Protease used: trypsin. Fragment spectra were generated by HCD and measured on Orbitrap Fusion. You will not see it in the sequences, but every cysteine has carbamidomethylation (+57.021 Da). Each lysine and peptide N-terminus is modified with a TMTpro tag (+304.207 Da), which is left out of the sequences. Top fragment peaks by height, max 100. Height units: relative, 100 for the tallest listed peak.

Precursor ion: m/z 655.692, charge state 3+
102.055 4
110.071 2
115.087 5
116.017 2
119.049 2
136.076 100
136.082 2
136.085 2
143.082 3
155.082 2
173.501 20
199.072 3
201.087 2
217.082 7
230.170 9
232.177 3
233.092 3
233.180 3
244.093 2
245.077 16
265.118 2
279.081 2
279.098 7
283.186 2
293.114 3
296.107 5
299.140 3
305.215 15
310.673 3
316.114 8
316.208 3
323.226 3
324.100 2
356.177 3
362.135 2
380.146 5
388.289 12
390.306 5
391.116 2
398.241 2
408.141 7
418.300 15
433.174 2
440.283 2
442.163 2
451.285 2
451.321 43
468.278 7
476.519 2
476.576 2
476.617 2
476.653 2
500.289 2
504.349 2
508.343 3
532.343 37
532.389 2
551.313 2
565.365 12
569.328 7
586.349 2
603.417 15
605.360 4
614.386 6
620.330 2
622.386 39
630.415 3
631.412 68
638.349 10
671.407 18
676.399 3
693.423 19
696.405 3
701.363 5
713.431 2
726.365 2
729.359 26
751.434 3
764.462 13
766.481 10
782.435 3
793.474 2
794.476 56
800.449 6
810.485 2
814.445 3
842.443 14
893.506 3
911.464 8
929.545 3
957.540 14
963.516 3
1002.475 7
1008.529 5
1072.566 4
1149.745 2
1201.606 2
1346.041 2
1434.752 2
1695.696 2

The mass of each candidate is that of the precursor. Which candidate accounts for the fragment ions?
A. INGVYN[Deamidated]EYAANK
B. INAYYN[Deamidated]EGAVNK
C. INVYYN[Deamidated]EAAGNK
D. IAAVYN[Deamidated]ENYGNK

C, sequence INVYYN[Deamidated]EAAGNK. Tally of matched b and y ions: 5 for A, 5 for B, 15 for C and 5 for D.

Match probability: 99%
Ion assignments: 136.076: imm(Y), 631.412: b3, 794.476: b4, 451.321: y1, 622.386: y3, 532.343: b2, 693.423: y4, 245.077: internal N[Deamidated]E, 305.215: intact tag, 418.300: b1, 603.417: a3, 957.540: b5, 764.462: y5, 565.365: y2, 766.481: a4, 316.114: internal N[Deamidated]EA, 217.082: internal N[Deamidated]E-28, 279.098: internal YN[Deamidated], 408.141: internal YN[Deamidated]E, 614.386: b3-17, 115.087: internal AA-28, 390.306: a1, 1008.529: y7, 102.055: imm(E), 605.360: y3-17, 1072.566: b6, 143.082: internal AA, 929.545: a5, 893.506: y6, 676.399: y4-17, 504.349: a2, 1201.606: b7, 283.186: y2(2+), 201.087: internal EA, 442.163: internal YYN[Deamidated]